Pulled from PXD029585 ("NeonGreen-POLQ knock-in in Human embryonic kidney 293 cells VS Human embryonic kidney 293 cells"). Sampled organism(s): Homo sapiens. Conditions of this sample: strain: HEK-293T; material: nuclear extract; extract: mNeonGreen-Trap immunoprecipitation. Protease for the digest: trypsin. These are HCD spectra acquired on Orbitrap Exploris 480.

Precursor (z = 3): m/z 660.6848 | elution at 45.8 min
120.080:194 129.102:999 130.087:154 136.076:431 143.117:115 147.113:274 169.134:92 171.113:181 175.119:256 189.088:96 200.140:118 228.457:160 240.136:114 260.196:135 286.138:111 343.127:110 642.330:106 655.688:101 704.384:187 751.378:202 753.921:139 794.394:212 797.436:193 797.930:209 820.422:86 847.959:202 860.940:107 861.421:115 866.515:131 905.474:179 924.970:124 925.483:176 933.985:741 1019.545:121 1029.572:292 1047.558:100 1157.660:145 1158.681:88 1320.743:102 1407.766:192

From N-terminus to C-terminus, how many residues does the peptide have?
Number of residues: 17.

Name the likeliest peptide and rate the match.
1. IGDTSVSYKYTSRYVLK - 99%

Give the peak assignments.
147.113 [y(1) +K]; 260.196 [y(2) +L]; 866.515 [y(7)]; 1029.572 [y(8) +Y]; 1157.660 [y(9) +K]; 1320.743 [y(10) +Y]; 1407.766 [y(11) +S]; 704.384 [y(11)^2+]; 753.921 [y(12)^2+ +V]; 797.436 [y(13)^2+ +S]; 847.959 [y(14)^2+ +T]; 905.474 [y(15)^2+ +D]; 933.985 [y(16)^2+ +G]; 171.113 [b(2) +IG]; 286.138 [b(3) +D]; 860.940 [b(15)^2+]; 129.102 [y(1)-H2O]; 130.087 [y(1)-NH3]; 924.970 [y(16)-H2O^2+]; 925.483 [y(16)-NH3^2+]; 143.117 [a(2)]; 189.088 [TS internal]; 136.076 [imm(Y)]

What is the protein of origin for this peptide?
Lamin-B1 (LMNB1, P20700), residues 475 to 491.

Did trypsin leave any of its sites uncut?
The enzyme failed to cut after K9 and R13, giving a count of 2.

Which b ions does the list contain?
b2, b3 and b15.